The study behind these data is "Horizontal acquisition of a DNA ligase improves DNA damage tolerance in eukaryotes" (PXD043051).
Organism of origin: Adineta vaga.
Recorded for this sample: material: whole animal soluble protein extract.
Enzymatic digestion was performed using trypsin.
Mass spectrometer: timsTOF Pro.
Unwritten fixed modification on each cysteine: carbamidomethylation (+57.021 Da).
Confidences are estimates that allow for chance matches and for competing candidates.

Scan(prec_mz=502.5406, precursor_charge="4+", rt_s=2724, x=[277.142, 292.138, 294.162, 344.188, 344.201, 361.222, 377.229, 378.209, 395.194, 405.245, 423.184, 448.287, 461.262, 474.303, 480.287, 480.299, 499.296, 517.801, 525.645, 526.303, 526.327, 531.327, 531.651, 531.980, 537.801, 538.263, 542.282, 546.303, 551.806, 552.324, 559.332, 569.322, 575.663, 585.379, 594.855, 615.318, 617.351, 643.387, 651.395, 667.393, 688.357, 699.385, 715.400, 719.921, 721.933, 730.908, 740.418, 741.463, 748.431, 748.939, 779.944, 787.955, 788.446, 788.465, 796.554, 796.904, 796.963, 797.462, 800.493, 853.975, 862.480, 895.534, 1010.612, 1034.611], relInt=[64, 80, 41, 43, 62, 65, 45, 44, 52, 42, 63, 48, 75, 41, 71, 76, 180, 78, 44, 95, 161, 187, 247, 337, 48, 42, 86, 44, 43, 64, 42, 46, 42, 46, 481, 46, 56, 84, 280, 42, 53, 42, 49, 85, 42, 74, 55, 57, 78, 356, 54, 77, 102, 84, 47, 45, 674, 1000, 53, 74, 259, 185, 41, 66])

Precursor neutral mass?
2006.133 Da; that is (m/z − 1.00728) times 4.

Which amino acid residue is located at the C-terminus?
Arginine [R].

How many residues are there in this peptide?
19 residues long.

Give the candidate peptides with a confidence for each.
#1 IGIMPGHIHRPGPIGIVSR | very strong

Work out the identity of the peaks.
- y3, 361.222
- y4, 474.303
- y5, 531.327
- y7, 741.463
- y9, 895.534
- y10 2+, 526.327
- y11 2+, 594.855
- y12 2+, 651.395
- y13 2+, 719.921
- y13 3+, 480.287
- y14 2+, 748.431
- y14 3+, 499.296
- y15 2+, 796.963
- y15 3+, 531.651
- y16 2+, 862.480
- b6, 569.322
- y3-NH3, 344.188
- y10-NH3, 1034.611
- y10-NH3 2+, 517.801
- y15-H2O 2+, 787.955
- y15-NH3 2+, 788.446
- y16-NH3 2+, 853.975
- b7-H2O, 688.357
- int. MPGH, 423.184
- int. PGHIH, 542.282
- y15 3+ isotope, 531.980
- y15 2+ isotope, 797.462